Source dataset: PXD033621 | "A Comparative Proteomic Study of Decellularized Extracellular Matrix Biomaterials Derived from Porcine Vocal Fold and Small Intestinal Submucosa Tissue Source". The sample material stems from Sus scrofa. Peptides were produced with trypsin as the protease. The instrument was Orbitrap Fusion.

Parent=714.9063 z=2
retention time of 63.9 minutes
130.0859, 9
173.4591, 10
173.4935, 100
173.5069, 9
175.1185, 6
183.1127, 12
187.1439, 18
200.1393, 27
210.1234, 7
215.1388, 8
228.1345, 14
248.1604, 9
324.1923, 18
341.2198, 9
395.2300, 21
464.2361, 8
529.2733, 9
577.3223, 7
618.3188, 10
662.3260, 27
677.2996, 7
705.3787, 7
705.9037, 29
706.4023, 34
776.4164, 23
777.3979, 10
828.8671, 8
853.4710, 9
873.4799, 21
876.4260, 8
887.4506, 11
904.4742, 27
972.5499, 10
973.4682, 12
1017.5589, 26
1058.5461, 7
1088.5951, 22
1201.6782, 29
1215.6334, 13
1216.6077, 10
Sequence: QVLALQAQLTDTK
Estimated confidence: near certain
Modifications: none
Formula: C62H109N17O21
Theoretical neutral mass: 1427.7984 Da
Precursor error: -0.2 ppm
Intensity explained: 55%
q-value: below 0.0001
Neutral mass: 1427.798 Da
Matched peaks: 130.0859 [y1-NH3]; 187.1439 [LT-CO internal]; 200.1393 [a2]; 210.1234 [b2-H2O]; 215.1388 [LT internal]; 228.1345 [b2]; 248.1604 [y2]; 324.1923 [b3-NH3]; 341.2198 [b3]; 395.2300 [b4-NH3]; 464.2361 [y4]; 577.3223 [y5]; 705.3787 [y6]; 705.9037 [precursor-H2O++]; 706.4023 [precursor-H2O++ isotope]; 776.4164 [y7]; 887.4506 [y8-NH3]; 904.4742 [y8]; 1017.5589 [y9]; 1088.5951 [y10]; 1201.6782 [y11]